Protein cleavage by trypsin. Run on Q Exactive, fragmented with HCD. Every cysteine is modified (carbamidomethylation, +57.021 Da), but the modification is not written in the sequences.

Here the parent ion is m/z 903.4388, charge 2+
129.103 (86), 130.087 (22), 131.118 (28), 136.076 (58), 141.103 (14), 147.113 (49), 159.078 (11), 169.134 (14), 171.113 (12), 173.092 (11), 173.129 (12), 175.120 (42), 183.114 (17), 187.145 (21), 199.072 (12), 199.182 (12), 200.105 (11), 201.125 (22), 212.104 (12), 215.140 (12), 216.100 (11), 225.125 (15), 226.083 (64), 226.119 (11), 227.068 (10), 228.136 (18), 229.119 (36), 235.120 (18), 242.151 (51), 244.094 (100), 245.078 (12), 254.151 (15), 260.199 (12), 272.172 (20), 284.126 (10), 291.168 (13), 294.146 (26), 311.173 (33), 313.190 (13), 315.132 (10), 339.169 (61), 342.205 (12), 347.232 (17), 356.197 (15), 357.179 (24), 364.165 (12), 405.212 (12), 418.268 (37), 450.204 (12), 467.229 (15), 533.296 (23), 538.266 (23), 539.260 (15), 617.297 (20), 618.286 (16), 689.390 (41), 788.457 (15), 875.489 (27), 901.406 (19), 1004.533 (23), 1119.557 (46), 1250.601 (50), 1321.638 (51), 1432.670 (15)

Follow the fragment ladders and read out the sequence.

The precursor at m/z 903.4388, charge 2+, has a neutral mass of 1804.863 Da.

Start at 19.018 (water plus a proton) and follow the y series from the C-terminus:
y1 147.113: +128.095 = K
y2 260.199: +113.086 = L/I
y3 347.232: +87.033 = S
y4 418.268: +71.036 = A
y5 533.296: +115.028 = D
y 689.390: +156.094 = possibly R, or G + V (order not shown)
y 788.457: +99.067 = V
y 875.489: +87.032 = S
y 1004.533: +129.044 = E
y 1119.557: +115.024 = D
y 1250.601: +131.044 = M
y 1321.638: +71.037 = A
Interval from the last y ion to the full peptide (MH+): 484.23 = a gap that this step does not resolve

Starting from a proton (1.007), the b series reads from the N-terminus:
b2 244.094: +243.087 = possibly D + Q, or E + N, or G + W (order not shown)
b3 357.179: +113.085 = L/I

From b 357.179, y 1321.638 and the neutral mass: 128.06 = Q

From these steps alone: [243.087 Da]LQAMDESV[156.094 Da]DASLK. L stands for leucine or isoleucine, which have the same mass.

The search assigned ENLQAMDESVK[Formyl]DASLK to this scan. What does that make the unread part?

- EN: calculated 243.086, observed 243.087
- K[Formyl]: calculated 156.090, observed 156.094
The whole peptide comes to 1804.851 Da, against 1804.863 measured.

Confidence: high
Identified fragments: {"129.103": "y1-H2O", "130.087": "y1-NH3", "147.113": "y1", "159.078": "internal AS", "173.129": "internal SL-CO", "183.114": "internal SL-H2O", "200.105": "internal QA", "201.125": "internal SL", "216.100": "a2", "226.083": "b2-H2O", "227.068": "b2-NH3", "228.136": "internal NL", "242.151": "internal LQ", "244.094": "b2", "245.078": "internal DE", "260.199": "y2", "313.190": "internal LQA", "339.169": "b3-H2O", "347.232": "y3", "356.197": "internal NLQ", "357.179": "b3", "418.268": "y4", "467.229": "b4-H2O", "533.296": "y5", "538.266": "b5-H2O", "617.297": "y11-NH3^2+", "689.390": "y6", "788.457": "y7", "875.489": "y8", "1004.533": "y9", "1119.557": "y10", "1250.601": "y11", "1321.638": "y12", "1432.670": "y13-NH3"}